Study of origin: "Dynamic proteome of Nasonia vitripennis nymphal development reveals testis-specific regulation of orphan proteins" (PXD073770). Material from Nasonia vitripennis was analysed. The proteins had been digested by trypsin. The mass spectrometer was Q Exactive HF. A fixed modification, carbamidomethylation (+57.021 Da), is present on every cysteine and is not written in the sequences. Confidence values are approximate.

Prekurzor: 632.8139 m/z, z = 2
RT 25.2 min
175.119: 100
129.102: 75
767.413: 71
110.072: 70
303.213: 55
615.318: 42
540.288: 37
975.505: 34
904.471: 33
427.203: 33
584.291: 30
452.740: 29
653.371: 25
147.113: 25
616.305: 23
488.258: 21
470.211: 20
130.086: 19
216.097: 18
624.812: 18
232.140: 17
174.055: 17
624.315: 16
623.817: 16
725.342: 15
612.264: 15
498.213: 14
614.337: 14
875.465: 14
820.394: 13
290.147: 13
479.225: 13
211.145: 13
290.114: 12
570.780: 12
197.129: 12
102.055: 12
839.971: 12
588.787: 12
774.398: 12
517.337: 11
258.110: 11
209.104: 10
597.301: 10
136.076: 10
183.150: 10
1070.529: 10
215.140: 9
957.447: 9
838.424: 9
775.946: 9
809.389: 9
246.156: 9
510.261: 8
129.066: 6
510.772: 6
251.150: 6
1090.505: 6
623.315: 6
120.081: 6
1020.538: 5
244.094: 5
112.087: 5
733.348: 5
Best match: AW[Dioxidation]AHNIIHDR
Assignment confidence: very likely, 90%
Species: Nasonia vitripennis
Precursor neutral mass: 1263.613 Da
Stretches of unproven order: none
Peak identities: 110.072 -> immonium H, 112.087 -> immonium R-NH3, 175.119 -> y1, 209.104 -> int AH, 251.150 -> int IH, 290.114 -> b2, 290.147 -> y2, 427.203 -> y3, 452.740 -> y7++, 470.211 -> a4, 488.258 -> y8++, 498.213 -> b4, 540.288 -> y4, 588.787 -> y9-NH3++, 597.301 -> y9++, 612.264 -> b5, 623.817 -> prec-H2O++, 624.315 -> prec-H2O++ isotope, 624.812 -> prec-H2O++ 2nd isotope, 653.371 -> y5, 725.342 -> b6, 767.413 -> y6, 820.394 -> b7-H2O, 838.424 -> b7, 904.471 -> y7, 975.505 -> y8, 1090.505 -> b9